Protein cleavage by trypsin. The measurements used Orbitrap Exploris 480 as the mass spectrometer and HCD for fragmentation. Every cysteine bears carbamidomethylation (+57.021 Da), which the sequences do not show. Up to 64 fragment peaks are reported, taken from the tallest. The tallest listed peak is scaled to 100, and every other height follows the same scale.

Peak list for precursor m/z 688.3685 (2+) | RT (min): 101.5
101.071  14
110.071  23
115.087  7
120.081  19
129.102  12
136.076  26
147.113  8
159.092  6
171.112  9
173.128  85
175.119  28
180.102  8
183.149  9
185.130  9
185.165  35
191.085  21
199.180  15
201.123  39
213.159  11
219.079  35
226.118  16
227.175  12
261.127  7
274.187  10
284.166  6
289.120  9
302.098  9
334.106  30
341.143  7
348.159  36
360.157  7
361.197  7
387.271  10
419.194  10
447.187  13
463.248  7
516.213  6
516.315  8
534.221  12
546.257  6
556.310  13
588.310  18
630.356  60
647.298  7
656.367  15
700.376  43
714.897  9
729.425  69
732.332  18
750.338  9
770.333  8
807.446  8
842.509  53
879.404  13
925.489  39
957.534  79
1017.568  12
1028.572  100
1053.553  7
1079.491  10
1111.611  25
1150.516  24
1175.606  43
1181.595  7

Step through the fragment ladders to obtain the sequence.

At charge 2+, a precursor m/z of 688.3685 gives a neutral mass of 1374.722 Da.

y ions: C-terminus first, starting mass water plus a proton (19.018):
y1 175.119: +156.101 = R
y2 274.187: +99.068 = V
y3 387.271: +113.084 = L/I
y4 516.315: +129.044 = E
y5 630.356: +114.041 = N
y6 729.425: +99.069 = V
y7 842.509: +113.084 = L/I
y8 957.534: +115.025 = D
y9 1028.572: +71.038 = A
y10 1175.606: +147.034 = M(+15.99)
End of the y ladder to MH+: 200.12 = a gap that may be L/I + S, or T + V (this step gives no order)

b ladder (N-terminus first), start = proton (1.007):
b2 201.123: +200.116 = a gap that may be L/I + S, or T + V (this step gives no order)
b3 348.159: +147.036 = M(+15.99)
b4 419.194: +71.035 = A
b5 534.221: +115.027 = D

The steps fix [200.116 Da]M[Oxidation]ADLVNELVR, where a mass stands for residues that they leave open. Read L as L or I.

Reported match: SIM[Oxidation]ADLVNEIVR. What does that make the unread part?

SI weighs 200.116, for the gap of 200.116.
Calculated mass 1374.718 Da; observed 1374.722 Da.

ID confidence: 99%
Assigned peaks: [(173.128, "a_2"), (175.119, "y_1"), (185.165, "internal LV-CO"), (191.085, "internal M[Oxidation]A-CO"), (201.123, "b_2"), (213.159, "internal LV"), (219.079, "internal M[Oxidation]A"), (261.127, "internal IM[Oxidation]"), (274.187, "y_2"), (334.106, "internal M[Oxidation]AD"), (348.159, "b_3"), (387.271, "y_3"), (419.194, "b_4"), (447.187, "internal IM[Oxidation]AD"), (516.213, "b_5-H2O"), (516.315, "y_4"), (534.221, "b_5"), (556.310, "y_10-CH4SO(2+)"), (588.310, "y_10(2+)"), (630.356, "y_5"), (656.367, "parent-CH4SO(2+)"), (729.425, "y_6"), (842.509, "y_7"), (957.534, "y_8"), (1028.572, "y_9"), (1111.611, "y_10-CH4SO"), (1175.606, "y_10")]